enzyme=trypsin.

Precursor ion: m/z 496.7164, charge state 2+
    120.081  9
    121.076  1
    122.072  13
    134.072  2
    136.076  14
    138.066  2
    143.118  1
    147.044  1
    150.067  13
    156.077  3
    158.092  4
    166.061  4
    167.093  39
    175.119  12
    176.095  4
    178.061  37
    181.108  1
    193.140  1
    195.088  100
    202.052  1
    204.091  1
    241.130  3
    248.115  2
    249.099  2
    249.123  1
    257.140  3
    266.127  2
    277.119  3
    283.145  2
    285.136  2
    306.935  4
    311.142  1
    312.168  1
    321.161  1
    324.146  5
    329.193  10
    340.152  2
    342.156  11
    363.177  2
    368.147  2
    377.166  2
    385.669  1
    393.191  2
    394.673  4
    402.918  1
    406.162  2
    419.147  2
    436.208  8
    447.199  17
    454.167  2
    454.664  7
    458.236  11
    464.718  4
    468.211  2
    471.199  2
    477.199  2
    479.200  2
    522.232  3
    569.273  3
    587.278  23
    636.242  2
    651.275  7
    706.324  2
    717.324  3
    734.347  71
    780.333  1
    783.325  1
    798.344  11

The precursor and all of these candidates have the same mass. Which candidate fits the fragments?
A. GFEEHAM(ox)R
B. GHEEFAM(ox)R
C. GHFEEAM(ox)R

Option C.

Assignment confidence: confident, 99%
Peak assignments: 195.088 is b2 | 734.347 is y6-CH4SO | 167.093 is a2 | 587.278 is y5-CH4SO | 175.119 is y1 | 798.344 is y6 | 342.156 is b3 | 458.236 is y4-CH4SO | 329.193 is y3-CH4SO | 120.081 is immonium F | 436.208 is y7-CH4SO^2 | 651.275 is y5 | 324.146 is b3-H2O | 464.718 is precursor-CH4SO^2 | 158.092 is y1-NH3 | 522.232 is y4 | 393.191 is y3 | 468.211 is y7^2 | 406.162 is int. FEE | 477.199 is int. FEEA | 471.199 is b4 | 780.333 is y6-H2O